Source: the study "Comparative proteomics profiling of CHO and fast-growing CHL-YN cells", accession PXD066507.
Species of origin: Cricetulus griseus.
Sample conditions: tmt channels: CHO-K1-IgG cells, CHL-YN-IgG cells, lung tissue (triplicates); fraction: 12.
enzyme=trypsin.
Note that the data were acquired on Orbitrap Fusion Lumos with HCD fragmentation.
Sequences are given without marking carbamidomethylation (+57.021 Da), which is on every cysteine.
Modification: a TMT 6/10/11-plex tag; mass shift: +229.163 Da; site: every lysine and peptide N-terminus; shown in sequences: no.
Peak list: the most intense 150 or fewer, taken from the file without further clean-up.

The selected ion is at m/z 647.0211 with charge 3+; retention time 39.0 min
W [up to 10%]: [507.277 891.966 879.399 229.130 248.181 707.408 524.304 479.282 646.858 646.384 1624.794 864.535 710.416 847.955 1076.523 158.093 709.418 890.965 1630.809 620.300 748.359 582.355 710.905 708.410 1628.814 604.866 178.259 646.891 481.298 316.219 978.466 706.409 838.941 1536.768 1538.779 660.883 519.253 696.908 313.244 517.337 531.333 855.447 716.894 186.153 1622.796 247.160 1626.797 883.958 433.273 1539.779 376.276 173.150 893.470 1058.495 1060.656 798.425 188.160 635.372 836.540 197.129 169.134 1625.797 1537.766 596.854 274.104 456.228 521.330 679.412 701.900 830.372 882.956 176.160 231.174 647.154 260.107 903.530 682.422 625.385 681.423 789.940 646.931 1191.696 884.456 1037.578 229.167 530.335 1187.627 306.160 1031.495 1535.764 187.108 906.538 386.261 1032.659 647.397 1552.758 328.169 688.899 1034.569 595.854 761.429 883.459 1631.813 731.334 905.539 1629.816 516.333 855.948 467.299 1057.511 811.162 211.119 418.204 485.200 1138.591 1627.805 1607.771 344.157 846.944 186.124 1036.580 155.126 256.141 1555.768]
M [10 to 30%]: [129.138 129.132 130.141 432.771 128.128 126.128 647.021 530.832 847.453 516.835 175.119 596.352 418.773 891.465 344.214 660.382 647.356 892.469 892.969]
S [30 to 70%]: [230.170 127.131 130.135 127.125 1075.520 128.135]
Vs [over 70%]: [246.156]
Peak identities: y1 +R at 175.119 | y2 +A at 246.156 | y4 +GD at 418.204 | y5 +T at 519.253 | y6 +T at 620.300 | y7 +Q at 748.359 | y8 +M at 879.399 | y9 +V at 978.466 | y10 +P at 1075.520 | y11(2+) +K at 716.894 | y12(2+) +Y at 798.425 | b1 +N at 344.214 | b2 +Y at 507.277 | b3 +K at 864.535 | b3(2+) at 432.771 | b4(2+) +P at 481.298 | b5 +V at 1060.656 | b5(2+) at 530.832 | b6 +M at 1191.696 | b6(2+) at 596.352 | b7(2+) +Q at 660.382 | b8(2+) +T at 710.905 | b9(2+) +T at 761.429 | b10(2+) +G at 789.940 | b11(2+) +D at 847.453 | y1-NH3 at 158.093 | y2-NH3 at 229.130 | y3-NH3 at 344.157 | y7-NH3 at 731.334 | y10-H2O at 1057.511 | y10-NH3 at 1058.495 | b8-H2O(2+) at 701.900 | b11-NH3(2+) at 838.941 | a1 at 316.219 | a2 at 479.282 | a3 at 836.540 | a5 at 1032.659 | prec(3+) at 647.021 | internal PV-CO at 169.134 | internal PV at 197.129 | internal MQ at 260.107 | internal TGD at 274.104 | internal PVM at 328.169 | internal PVMQ at 456.228 | internal YK at 521.330 | intact tag at 230.170 | reporter at 126.128 | reporter at 127.125 | reporter at 127.131 | reporter at 128.128 | reporter at 128.135 | reporter at 129.132 | reporter at 129.138 | reporter at 130.135 | reporter at 130.141 | intact tag M+1 at 231.174 | y2 M+1 at 247.160 | b3(2+) M+1 at 433.273 | b5(2+) M+1 at 531.333 | b6(2+) M+1 at 596.854 | prec(3+) M+1 at 647.356 | b7(2+) M+1 at 660.883 | b11(2+) M+1 at 847.955 | y10 M+1 at 1076.523
Candidates, best first: {"NYKPVMQTTGDAR": "near certain"}
Calculated mass: 1938.0399 Da
Backbone bonds with an ion: 12 of 12
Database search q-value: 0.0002